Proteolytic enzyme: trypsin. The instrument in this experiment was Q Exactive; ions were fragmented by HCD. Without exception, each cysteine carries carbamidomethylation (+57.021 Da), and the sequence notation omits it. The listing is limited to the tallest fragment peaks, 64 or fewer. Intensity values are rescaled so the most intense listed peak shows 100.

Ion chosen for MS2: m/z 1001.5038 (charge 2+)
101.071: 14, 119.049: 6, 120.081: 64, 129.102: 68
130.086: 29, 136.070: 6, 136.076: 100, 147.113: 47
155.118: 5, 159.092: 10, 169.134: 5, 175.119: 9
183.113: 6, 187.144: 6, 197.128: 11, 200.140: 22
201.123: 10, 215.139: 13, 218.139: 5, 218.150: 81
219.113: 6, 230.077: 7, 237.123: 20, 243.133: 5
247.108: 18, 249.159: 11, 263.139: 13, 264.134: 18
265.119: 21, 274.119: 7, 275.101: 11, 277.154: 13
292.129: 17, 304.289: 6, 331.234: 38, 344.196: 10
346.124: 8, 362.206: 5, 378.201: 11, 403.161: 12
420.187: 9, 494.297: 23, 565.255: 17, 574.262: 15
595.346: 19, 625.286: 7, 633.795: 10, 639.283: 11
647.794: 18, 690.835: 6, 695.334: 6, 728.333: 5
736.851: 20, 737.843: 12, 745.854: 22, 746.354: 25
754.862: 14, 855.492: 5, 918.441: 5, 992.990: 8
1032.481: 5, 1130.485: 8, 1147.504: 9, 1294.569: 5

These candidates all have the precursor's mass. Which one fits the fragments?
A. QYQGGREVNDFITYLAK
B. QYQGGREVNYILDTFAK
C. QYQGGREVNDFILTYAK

A, which is QYQGGREVNDFITYLAK. Matched fragment ions of the b and y series: 15 for A, 6 for B and 12 for C.

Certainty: 99%
Fragment ions:
136.076 → imm(Y)
218.150 → y2
129.102 → y1-H2O
120.081 → imm(F)
147.113 → y1
331.234 → y3
130.086 → y1-NH3
746.354 → b13-NH3^2+
494.297 → y4
745.854 → b13-H2O^2+
200.140 → y2-H2O
265.119 → int(TY)
237.123 → int(TY-CO)
595.346 → y5
247.108 → int(TY-H2O)
647.794 → b11^2+
264.134 → a2
292.129 → b2
565.255 → b10-H2O^2+
574.262 → b10^2+
754.862 → b13^2+
101.071 → a1
215.139 → int(IT)
277.154 → int(YL)
403.161 → b3-NH3
249.159 → int(YL-CO)
378.201 → int(ITY)
197.128 → int(IT-H2O)
639.283 → b11-NH3^2+
275.101 → b2-NH3
344.196 → int(FIT-H2O)
201.123 → y2-NH3
420.187 → b3
1147.504 → b10
992.990 → precursor-NH3^2+
1130.485 → b10-NH3
230.077 → int(ND)
274.119 → b2-H2O
187.144 → int(IT-CO)
695.334 → b12-H2O^2+
855.492 → y7
1294.569 → b11
362.206 → int(FIT)
918.441 → b8
1032.481 → b9